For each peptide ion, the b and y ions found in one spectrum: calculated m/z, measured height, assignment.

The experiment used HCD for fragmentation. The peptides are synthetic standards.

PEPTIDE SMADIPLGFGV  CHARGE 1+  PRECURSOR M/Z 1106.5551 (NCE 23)
405.144 4 b4
518.228 5 b5
589.334 100 y6
615.281 2 b6
702.419 4 y7
728.365 5 b7
785.386 6 b8
888.483 2 y9
932.455 22 b9

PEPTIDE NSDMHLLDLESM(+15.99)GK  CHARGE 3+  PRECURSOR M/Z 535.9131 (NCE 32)
147.113 16 y1
202.082 16 b2
204.134 33 y2
351.170 16 y3
438.202 100 y4
567.244 99 y5
579.795 29 y10^2+
645.315 15 y11^2+
680.328 42 y6
702.828 16 y12^2+
746.345 26 y13^2+
795.355 59 y7
811.377 4 b7
908.439 40 y8
926.404 17 b8
1021.523 25 y9

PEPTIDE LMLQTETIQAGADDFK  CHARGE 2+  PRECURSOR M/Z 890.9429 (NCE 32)
147.113 11 y1
245.132 100 b2
294.181 39 y2
358.216 18 b3
409.208 19 y3
486.274 5 b4
524.235 17 y4
587.322 4 b5
595.272 12 y5
652.294 51 y6
716.365 2 b6
723.331 61 y7
851.389 36 y8
964.473 24 y9
1065.521 42 y10
1194.564 29 y11
1295.611 60 y12
1423.670 9 y13
1536.754 8 y14

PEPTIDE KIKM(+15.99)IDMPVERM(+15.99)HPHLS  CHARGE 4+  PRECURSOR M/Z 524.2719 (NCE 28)
106.050 18 y1
110.071 6 imm(H)
219.134 13 y2
242.186 4 b2
315.704 5 b5^2+
373.217 30 b6^2+
406.873 19 y10^3+
438.738 16 b7^2+
450.553 6 y11^3+
453.246 18 y4
453.249 18 b11^3+
547.947 10 b13^3+
561.280 6 y9^2+
575.602 4 y14^3+
609.806 100 y10^2+
618.300 17 y15^3+
625.984 26 b15^3+
655.995 16 y16^3+
675.326 35 y11^2+
732.840 17 y12^2+
745.428 5 b6
789.382 4 y13^2+
821.417 3 b13^2+
862.899 3 y14^2+
876.468 3 b7

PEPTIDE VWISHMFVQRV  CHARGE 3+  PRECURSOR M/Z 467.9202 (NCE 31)
118.086 1 y1
274.187 7 y2
286.155 24 b2
312.169 1 b5^2+
402.246 24 y3
458.745 86 y7^2+
500.757 2 b8^2+
501.314 35 y4
502.261 64 y8^2+
558.803 48 y9^2+
623.330 2 b5
648.383 98 y5
651.842 41 y10^2+
779.423 100 y6
916.482 20 y7
1003.514 52 y8
1116.598 5 y9

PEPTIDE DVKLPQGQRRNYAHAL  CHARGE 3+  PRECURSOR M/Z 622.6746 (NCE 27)
132.102 12 y1
203.139 5 y2
215.103 8 b2
343.198 11 b3
456.282 8 b4
564.805 15 y9^2+
705.871 100 y12^2+
762.413 67 y13^2+
826.461 62 y14^2+
832.442 16 b14^2+

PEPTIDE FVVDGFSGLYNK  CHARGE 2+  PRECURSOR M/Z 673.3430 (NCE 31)
147.113 11 y1
247.144 100 b2
261.156 18 y2
346.213 6 b3
424.219 21 y3
443.227 1 y8^2+
461.239 4 b4
518.261 2 b5
537.303 4 y4
550.275 4 y10^2+
594.325 13 y5
665.329 2 b6
681.357 25 y6
828.425 8 y7
885.446 33 y8
1000.473 50 y9
1099.542 66 y10
1198.610 4 y11